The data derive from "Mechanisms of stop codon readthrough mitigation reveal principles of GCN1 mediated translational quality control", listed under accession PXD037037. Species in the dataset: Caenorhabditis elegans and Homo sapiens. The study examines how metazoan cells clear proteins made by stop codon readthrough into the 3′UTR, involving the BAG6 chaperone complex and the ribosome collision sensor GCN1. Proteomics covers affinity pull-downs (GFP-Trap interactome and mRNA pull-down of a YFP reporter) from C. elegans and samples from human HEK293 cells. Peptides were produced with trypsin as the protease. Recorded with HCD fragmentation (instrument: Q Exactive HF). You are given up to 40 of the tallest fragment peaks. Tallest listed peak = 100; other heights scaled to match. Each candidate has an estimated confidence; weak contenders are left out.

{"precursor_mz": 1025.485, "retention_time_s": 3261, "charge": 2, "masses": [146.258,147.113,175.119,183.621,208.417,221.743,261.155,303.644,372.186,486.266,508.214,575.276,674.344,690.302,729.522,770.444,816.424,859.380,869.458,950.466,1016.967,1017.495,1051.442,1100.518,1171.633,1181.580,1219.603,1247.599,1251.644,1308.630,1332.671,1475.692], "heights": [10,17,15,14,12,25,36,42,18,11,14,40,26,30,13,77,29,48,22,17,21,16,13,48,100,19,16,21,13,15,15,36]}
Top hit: RTVEEEDQIFLDGQENK
Match confidence: 0.99
Molecular formula: C86H136N24O34; Calculated mass: 2048.9651 Da; Intensity explained: 36%; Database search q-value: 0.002; Precursor neutral mass: 2048.955 Da; Residues whose order the peaks leave open: R1-E4, E5-D7, Q8-I9, F10-L11, G13-E15
Fragment matches: y_1 at 147.113, y_2 at 261.155, y_5 at 575.276, y_6 at 690.302, b_4 at 486.266, b_7 at 859.380, b_9 at 1100.518, b_12 at 1475.692, y_3-H2O at 372.186, p-NH3++ at 1016.967